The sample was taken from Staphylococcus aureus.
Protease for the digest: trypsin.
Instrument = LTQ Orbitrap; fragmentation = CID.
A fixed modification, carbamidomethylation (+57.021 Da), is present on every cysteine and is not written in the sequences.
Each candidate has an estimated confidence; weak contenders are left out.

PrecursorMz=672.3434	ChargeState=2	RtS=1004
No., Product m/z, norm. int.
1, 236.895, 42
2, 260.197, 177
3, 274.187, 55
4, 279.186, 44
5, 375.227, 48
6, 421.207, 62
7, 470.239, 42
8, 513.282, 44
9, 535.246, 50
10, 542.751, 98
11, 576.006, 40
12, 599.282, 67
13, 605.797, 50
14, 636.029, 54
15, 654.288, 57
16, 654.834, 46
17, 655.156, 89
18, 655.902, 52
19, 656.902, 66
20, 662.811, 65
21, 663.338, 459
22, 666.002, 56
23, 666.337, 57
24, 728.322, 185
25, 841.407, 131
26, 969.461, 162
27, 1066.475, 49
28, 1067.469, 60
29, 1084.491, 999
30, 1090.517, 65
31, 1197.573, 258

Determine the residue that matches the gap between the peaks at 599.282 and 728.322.
Difference 129.040, in line with glutamate (E) (residue mass 129.043).

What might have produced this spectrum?
1. RPSEEELQDLK (high)

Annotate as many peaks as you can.
260.197 [y2] | 375.227 [y3] | 421.207 [b7++] | 470.239 [b4] | 542.751 [b9++] | 599.282 [b5] | 663.338 [prec-H2O++] | 728.322 [b6] | 841.407 [b7] | 969.461 [b8] | 1066.475 [b9-H2O] | 1067.469 [b9-NH3] | 1084.491 [b9] | 1090.517 [y9] | 1197.573 [b10]

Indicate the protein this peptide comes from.
Coproporphyrin III ferrochelatase (cpfC, P64124), residues 33 to 43.

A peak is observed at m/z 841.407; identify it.
The signal at m/z 841.407 corresponds to b7, namely the first 7 residues (RPSEEEL), charge 1+.

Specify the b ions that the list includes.
b4, b5, b6, b7, b8, b9 and b10.

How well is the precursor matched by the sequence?
With a calculated m/z of 672.3437, the error comes to -0.5 ppm.